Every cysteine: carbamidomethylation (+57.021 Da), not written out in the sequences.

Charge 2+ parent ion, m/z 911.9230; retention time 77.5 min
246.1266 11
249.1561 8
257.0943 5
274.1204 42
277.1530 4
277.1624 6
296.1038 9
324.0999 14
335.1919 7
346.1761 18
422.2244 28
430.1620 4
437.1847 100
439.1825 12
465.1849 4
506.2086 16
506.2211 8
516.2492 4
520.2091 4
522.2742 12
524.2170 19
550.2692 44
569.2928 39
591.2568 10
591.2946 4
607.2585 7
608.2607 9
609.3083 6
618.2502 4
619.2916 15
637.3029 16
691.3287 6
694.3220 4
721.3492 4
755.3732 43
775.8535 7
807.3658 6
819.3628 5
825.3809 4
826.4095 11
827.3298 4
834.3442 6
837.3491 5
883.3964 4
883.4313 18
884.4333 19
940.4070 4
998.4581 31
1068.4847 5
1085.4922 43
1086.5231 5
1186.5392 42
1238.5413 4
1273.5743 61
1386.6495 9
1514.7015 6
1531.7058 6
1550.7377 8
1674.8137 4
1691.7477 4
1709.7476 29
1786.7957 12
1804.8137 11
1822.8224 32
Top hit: ICYLSTSDGAWFSSTK
How sure: near certain
Other candidates: none close
Modified residues: only the fixed ones
Chemical formula: C81H119N19O27S
Calculated mass: 1821.8244 Da
Matched intensity: 76%
Protein match: Uncharacterized membrane protein C16E9.09c (SPBC16E9.09c, O14324)
Organism: Schizosaccharomyces pombe
Precursor neutral mass: 1821.831 Da
Stretches of unproven order: S14-K16
Peak annotations:
m/z 246.1266: a2
m/z 274.1204: b2
m/z 277.1530: int(YL)
m/z 296.1038: int(CY-28)
m/z 324.0999: int(CY)
m/z 335.1919: y3
m/z 422.2244: y4
m/z 437.1847: b3
m/z 522.2742: a4
m/z 524.2170: int(CYLS)
m/z 550.2692: b4
m/z 569.2928: y5
m/z 609.3083: a5
m/z 619.2916: b5-18
m/z 637.3029: b5
m/z 755.3732: y6
m/z 807.3658: b7-18
m/z 825.3809: b7
m/z 826.4095: y7
m/z 883.4313: y8
m/z 884.4333: y8 iso1
m/z 940.4070: b8
m/z 998.4581: y9
m/z 1085.4922: y10
m/z 1186.5392: y11
m/z 1273.5743: y12
m/z 1386.6495: y13
m/z 1531.7058: y14-18
m/z 1691.7477: y15-18
m/z 1709.7476: y15
m/z 1822.8224: precursor

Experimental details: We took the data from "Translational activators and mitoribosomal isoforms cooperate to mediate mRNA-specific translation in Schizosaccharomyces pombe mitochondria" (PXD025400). The sample analysed here came from Schizosaccharomyces pombe 927. Conditions of this sample: material: mitochondria; extract: anti-cMyc immunoprecipitate. Protein digestion was performed with trypsin. Instrument | timsTOF Pro.